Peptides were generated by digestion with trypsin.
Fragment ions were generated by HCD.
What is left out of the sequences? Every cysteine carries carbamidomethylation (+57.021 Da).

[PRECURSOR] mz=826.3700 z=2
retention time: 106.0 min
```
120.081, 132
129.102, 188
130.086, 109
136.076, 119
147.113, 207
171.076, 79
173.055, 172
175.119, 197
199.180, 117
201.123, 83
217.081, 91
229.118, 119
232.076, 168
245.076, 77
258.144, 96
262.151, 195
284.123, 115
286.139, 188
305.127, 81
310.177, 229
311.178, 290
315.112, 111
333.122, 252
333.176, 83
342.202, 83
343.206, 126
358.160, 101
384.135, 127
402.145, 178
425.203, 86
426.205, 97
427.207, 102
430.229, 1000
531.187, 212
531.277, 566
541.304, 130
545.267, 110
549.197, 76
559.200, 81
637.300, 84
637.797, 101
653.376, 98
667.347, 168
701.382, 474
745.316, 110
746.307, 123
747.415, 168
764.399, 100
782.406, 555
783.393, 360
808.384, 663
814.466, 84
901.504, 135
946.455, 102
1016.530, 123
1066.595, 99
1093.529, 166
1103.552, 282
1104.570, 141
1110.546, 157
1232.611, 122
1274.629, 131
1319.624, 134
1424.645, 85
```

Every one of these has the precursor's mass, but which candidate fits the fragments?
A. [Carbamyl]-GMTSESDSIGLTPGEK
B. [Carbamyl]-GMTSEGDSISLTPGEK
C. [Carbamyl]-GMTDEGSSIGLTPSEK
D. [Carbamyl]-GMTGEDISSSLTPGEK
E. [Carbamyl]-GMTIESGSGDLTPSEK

A, [Carbamyl]-GMTSESDSIGLTPGEK. Matched fragment ions of the b and y series: 14 for A, 10 for B, 4 for C, 7 for D and 4 for E.

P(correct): 0.99
Peaks accounted for: 129.10 y1-H2O; 130.09 y1-NH3; 147.11 y1; 232.08 b2; 258.14 y2-H2O; 284.12 int(PGE); 305.13 a3; 315.11 b3-H2O; 333.12 b3; 333.18 y3; 402.15 b4-H2O; 430.23 y4; 531.19 b5-H2O; 531.28 y5; 549.20 b5; 701.38 y7; 814.47 y8; 901.50 y9; 1016.53 y10; 1103.55 y11; 1232.61 y12; 1319.62 y13